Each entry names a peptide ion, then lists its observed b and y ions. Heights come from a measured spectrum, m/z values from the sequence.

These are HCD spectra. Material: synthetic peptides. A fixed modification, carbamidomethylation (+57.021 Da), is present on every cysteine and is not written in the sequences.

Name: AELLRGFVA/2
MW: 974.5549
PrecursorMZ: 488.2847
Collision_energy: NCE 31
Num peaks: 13
189.123 14 y2
201.087 47 b2
314.171 6 b3
320.692 1 b6 2+
394.227 3 b7 2+
549.314 13 y5
583.356 8 b5
640.378 9 b6
662.398 37 y6
775.482 100 y7
787.446 80 b7
886.515 21 b8
904.525 8 y8

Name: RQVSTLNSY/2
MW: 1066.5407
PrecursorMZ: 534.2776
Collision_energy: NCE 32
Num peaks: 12
182.081 66 y1
269.113 63 y2
285.167 5 b2
343.203 2 b6 2+
383.156 6 y3
384.235 18 b3
443.741 9 b8 2+
471.267 14 b4
572.315 64 b5
685.399 91 b6
799.442 100 b7
886.474 28 b8

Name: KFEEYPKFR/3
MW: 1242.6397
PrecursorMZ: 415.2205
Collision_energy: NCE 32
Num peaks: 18
175.119 18 y1
225.645 1 y3 2+
274.171 31 y4 2+
276.171 2 b2
322.187 25 y2
355.703 12 y5 2+
405.213 3 b3
420.224 4 y6 2+
450.282 29 y3
484.745 10 y7 2+
534.256 6 b4
535.271 2 b8 2+
547.335 100 y4
558.280 24 y8 2+
697.319 2 b5
710.398 25 y5
839.441 32 y6
968.484 11 y7

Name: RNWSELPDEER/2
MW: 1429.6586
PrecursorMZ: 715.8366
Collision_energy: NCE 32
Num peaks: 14
175.119 93 y1
271.151 12 b2
304.162 89 y2
433.204 100 y3
645.284 17 y5
673.305 41 b5
758.368 41 y6
786.389 41 b6
887.411 9 y7
998.469 98 b8
1127.512 43 b9
1160.522 28 y9
1256.554 23 b10
1274.565 28 y10

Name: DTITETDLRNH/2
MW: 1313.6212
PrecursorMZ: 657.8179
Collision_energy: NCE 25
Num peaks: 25
156.077 25 y1
217.082 32 b2
270.120 12 y2
330.166 19 b3
378.193 2 y6 2+
426.221 17 y3
431.214 31 b4
442.715 6 y7 2+
493.239 78 y8 2+
523.262 1 b9 2+
539.305 39 y4
549.781 77 y9 2+
560.256 8 b5
580.283 1 b10 2+
600.304 30 y10 2+
654.332 30 y5
661.304 5 b6
755.379 62 y6
776.331 5 b7
884.422 52 y7
889.415 1 b8
985.470 100 y8
1045.516 10 b9
1098.554 11 y9
1159.559 19 b10

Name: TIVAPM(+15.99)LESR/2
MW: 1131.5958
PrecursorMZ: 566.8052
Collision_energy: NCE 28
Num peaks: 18
175.119 1 y1
215.139 89 b2
262.151 6 y2
314.207 46 b3
326.160 1 y5 2+
374.687 94 y6 2+
385.245 12 b4
391.194 2 y3
410.205 16 y7 2+
459.739 7 y8 2+
504.278 3 y4
516.281 1 y9 2+
629.333 1 b6
651.313 3 y5
748.366 92 y6
819.403 58 y7
918.471 100 y8
1031.555 1 y9

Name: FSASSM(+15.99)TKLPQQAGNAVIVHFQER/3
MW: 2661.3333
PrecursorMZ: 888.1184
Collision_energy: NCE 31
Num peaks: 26
175.119 38 y1
235.108 22 b2
304.162 6 y2
358.677 29 y5 2+
408.212 10 y6 2+
432.220 15 y3
464.754 8 y7 2+
514.288 10 y8 2+
549.806 6 y9 2+
579.289 40 y4
635.339 5 y11 2+
661.824 7 b12 2+
716.347 77 y5
815.416 93 y6
818.393 14 b16 2+
847.442 27 y15 2+
903.984 6 y16 2+
928.500 100 y7
969.471 23 b9
1027.568 44 y8
1098.605 28 y9
1212.648 18 y10
1269.670 47 y11
1340.707 21 y12
1468.766 9 y13
1693.877 12 y15

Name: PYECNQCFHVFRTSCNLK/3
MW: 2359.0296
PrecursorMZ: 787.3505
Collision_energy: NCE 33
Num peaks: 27
147.113 60 y1
260.197 23 y2
261.123 100 b2
374.240 17 y3
390.166 39 b3
513.263 7 y8 2+
534.270 10 y4
550.197 15 b4
562.798 9 y9 2+
621.302 10 y5
631.327 19 y10 2+
664.240 6 b5
704.861 6 y11 2+
722.350 14 y6
784.877 20 y12 2+
792.298 6 b6
878.451 10 y7
905.927 18 y14 2+
913.891 8 b14 2+
985.943 27 y15 2+
1025.520 44 y8
1050.464 32 y16 2+
1124.588 35 y9
1131.996 20 y17 2+
1261.647 24 y10
1408.715 10 y11
1568.746 8 y12

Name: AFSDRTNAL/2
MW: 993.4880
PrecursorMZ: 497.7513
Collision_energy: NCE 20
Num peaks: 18
132.102 21 y1
203.139 17 y2
219.113 46 b2
306.145 6 b3
317.182 2 y3
388.698 4 y7 2+
396.685 8 b7 2+
421.172 3 b4
432.204 39 b8 2+
462.233 23 y8 2+
574.331 6 y5
577.273 4 b5
678.321 3 b6
689.358 10 y6
776.390 100 y7
792.363 17 b7
863.401 28 b8
923.458 2 y8

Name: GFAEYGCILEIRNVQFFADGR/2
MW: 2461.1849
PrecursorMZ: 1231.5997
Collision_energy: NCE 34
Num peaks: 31
175.119 8 y1
205.097 6 b2
232.140 100 y2
276.134 9 b3
347.167 4 y3
405.177 5 b4
418.204 4 y4
565.273 5 y5
661.852 20 y11 2+
712.341 5 y6
726.373 1 y12 2+
782.915 4 y13 2+
785.292 1 b7
839.457 2 y14 2+
840.400 5 y7
898.376 2 b8
939.468 5 y8
947.983 3 y16 2+
1011.460 2 b9
1029.515 22 y17 2+
1053.511 8 y9
1094.036 2 y18 2+
1129.555 2 y19 2+
1140.503 2 b10
1209.612 3 y10
1253.587 2 b11
1322.696 3 y11
1409.688 2 b12
1523.731 3 b13
1622.800 2 b14
1750.858 3 b15